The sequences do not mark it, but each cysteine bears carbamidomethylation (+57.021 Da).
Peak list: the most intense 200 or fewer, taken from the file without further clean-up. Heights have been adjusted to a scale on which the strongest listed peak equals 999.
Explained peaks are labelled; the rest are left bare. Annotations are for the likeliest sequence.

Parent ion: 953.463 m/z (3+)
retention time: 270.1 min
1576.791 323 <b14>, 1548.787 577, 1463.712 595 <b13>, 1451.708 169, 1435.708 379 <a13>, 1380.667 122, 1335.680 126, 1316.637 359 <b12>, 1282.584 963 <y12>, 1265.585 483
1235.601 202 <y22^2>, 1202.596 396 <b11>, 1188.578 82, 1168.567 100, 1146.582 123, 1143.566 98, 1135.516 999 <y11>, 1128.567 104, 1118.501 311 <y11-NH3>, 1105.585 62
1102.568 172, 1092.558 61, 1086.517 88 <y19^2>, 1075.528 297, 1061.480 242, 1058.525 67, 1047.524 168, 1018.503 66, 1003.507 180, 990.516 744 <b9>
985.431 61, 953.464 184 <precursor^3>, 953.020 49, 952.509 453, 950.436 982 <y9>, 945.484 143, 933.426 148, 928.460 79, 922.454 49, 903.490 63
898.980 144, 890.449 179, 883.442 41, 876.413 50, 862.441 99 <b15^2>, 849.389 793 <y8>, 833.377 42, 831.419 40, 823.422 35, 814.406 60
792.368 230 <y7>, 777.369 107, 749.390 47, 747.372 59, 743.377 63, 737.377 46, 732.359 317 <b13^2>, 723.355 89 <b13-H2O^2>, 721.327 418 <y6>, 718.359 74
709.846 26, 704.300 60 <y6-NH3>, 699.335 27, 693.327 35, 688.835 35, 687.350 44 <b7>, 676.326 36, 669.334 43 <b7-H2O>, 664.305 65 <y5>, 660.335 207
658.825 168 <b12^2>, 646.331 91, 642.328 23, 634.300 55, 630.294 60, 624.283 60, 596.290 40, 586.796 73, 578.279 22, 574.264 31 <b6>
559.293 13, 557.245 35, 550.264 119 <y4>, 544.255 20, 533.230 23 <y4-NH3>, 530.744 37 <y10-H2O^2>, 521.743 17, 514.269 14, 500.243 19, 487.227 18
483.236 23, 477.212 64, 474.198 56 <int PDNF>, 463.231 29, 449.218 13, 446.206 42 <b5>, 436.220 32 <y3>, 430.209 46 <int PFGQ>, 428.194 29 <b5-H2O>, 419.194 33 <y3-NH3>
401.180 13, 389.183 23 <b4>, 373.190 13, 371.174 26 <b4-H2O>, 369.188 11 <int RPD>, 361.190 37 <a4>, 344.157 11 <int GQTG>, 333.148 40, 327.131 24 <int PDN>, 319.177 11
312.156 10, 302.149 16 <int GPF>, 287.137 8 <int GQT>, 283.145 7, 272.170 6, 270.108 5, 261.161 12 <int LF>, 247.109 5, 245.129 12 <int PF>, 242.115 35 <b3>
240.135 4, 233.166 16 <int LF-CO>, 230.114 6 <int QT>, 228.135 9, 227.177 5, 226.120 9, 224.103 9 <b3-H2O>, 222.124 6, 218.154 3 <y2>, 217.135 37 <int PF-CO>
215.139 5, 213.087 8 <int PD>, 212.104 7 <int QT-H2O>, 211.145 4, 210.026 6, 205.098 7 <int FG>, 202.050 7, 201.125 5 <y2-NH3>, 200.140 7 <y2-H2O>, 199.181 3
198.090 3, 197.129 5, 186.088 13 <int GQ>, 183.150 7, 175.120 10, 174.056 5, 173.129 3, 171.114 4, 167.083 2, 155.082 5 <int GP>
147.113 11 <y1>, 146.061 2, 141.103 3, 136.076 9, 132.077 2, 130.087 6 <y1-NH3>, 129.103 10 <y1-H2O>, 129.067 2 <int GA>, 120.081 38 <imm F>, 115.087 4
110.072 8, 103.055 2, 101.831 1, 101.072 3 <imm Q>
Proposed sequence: SGPFGQLFRPDNFIFGQTGAGNNW[Dioxidation]AK (probable, 90%)
PTMs: dioxidation on W24; Intensity explained: 59%; Source protein: Tubulin beta-6 chain (TUBB6, Q9BUF5); Measured neutral mass: 2857.367 Da; Order not fixed by the main ion series: S1-P3, F8-R9, P10-D11, G16-Q17

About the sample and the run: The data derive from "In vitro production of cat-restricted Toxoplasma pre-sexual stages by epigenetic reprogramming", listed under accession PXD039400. Species listed for the study: Homo sapiens and Toxoplasma gondii RH. Experimental condition: strain: RH AP2XII-1 mAID / AP2XI-2 mAID; material: infected human foreskin fibroblast cells; genotype: AP2XII-1 and AP2XI-2 conditional double knockdown (auxin-inducible degron); treatment: indole-3-acetic acid (AP2 depletion); time: 48 h; medium: DMEM with 10% fetal bovine serum. The proteins were cleaved with trypsin. Tandem mass spectra were obtained on Q Exactive HF.